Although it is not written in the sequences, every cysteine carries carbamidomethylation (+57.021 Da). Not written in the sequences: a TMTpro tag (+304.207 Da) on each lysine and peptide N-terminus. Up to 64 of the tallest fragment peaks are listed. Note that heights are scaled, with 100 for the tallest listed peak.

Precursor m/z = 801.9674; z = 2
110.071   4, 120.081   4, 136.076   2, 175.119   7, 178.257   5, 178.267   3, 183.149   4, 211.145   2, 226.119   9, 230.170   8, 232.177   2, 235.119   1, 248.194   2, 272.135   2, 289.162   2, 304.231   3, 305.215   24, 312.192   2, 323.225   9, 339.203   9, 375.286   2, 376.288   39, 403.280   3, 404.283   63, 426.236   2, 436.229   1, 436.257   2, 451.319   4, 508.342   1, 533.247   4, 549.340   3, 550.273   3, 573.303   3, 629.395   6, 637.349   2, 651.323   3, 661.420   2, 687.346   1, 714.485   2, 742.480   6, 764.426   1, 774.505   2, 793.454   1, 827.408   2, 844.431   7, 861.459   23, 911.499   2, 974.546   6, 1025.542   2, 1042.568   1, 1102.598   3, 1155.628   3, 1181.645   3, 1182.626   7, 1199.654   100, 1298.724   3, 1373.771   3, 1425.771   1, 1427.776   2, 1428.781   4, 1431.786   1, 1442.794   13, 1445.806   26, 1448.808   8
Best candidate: VPQLPITNFNR
Reliability: high
Next best: none
Molecular formula: C67[13C]7H120N18[15N]2O19 | Calculated monoisotopic mass: 1601.9214 Da | Mass error: -0.7 ppm | Bonds covered: 9 of 10 | Protein match: Filamin-C (Flnc, Q8VHX6) | Residues: 174-184 | Organism: Mus musculus | Observed mass: 1601.920 Da
Assigned peaks:
imm. F: 120.081
y1: 175.119
int(LP-CO): 183.149
int(LP): 211.145
int(PQ): 226.119
y2-NH3: 272.135
y2: 289.162
whole tag: 305.215
int(PIT): 312.192
int(PQL): 339.203
a1: 376.288
b1: 404.283
int(PITN): 426.236
y3: 436.229
int(PQLP): 436.257
y4-NH3: 533.247
int(PQLPI): 549.340
y4: 550.273
int(PITNF): 573.303
b3: 629.395
y5: 651.323
int(PITNFN): 687.346
a4: 714.485
b4: 742.480
prec-NH3²⁺: 793.454
y7-NH3: 844.431
y7: 861.459
y8: 974.546
y9: 1102.598
y10-H2O: 1181.645
y10-NH3: 1182.626
y10: 1199.654

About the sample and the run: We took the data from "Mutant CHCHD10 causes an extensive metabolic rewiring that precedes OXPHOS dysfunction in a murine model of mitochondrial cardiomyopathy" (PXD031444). The sample was obtained from Mus musculus. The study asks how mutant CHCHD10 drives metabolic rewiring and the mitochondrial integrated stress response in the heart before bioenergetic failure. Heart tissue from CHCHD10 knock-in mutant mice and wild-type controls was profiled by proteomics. The sample: material: heart. Peptides were generated by digestion with trypsin. Fragmentation was carried out by HCD, with Orbitrap Fusion Lumos as the instrument.